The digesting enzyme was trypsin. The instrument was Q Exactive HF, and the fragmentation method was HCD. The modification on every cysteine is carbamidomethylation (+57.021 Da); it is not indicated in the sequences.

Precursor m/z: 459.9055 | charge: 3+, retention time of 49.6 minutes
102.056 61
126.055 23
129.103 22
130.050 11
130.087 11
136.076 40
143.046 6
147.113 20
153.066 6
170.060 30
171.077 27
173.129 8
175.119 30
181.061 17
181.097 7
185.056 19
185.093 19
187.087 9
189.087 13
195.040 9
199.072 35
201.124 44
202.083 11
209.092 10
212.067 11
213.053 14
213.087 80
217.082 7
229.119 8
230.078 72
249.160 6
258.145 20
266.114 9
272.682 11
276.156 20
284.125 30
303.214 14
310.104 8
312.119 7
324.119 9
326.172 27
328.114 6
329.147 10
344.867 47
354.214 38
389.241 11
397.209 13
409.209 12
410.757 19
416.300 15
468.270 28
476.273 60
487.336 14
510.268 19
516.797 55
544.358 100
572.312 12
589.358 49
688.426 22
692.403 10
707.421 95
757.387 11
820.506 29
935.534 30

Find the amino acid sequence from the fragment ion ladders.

A neutral mass of 1376.695 Da follows from the precursor at m/z 459.9055 with charge 3+.

y ladder, starting at 19.018 for water plus a proton, read from the C-terminus:
y1 175.119: +156.101 = R
y2 303.214: +128.095 = K
y3 416.300: +113.086 = L/I
y4 487.336: +71.036 = A
y5 544.358: +57.022 = G
y6 707.421: +163.063 = Y
y7 820.506: +113.085 = L/I
y8 935.534: +115.028 = D
Gap between the last y ion and the whole peptide (MH+): 442.17 = an open gap

Partial sequence: (442.17 Da)DLYGALKR. L is written for L/I.

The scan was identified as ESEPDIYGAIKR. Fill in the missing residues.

The gap of 442.17 is ESEP, calculated 442.170.
Total: 1376.694 Da calculated, 1376.695 Da from the precursor.

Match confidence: high
Peak identities: y1 +R (175.119), y2 +K (303.214), y3 +I (416.300), y4 +A (487.336), y5 +G (544.358), y5++ (272.682), y6 +Y (707.421), y6++ (354.214), y7 +I (820.506), y7++ (410.757), y8 +D (935.534), y8++ (468.270), y9++ +P (516.797), y9+++ (344.867), b2 +ES (217.082), y10-H2O++ (572.312), b2-H2O (199.072), b3-H2O (328.114), a1 (102.056), a2 (189.087), internal PD-CO (185.093), internal DI-CO (201.124), internal PD (213.087), internal DI (229.119), internal PDI (326.172), immonium Y (136.076)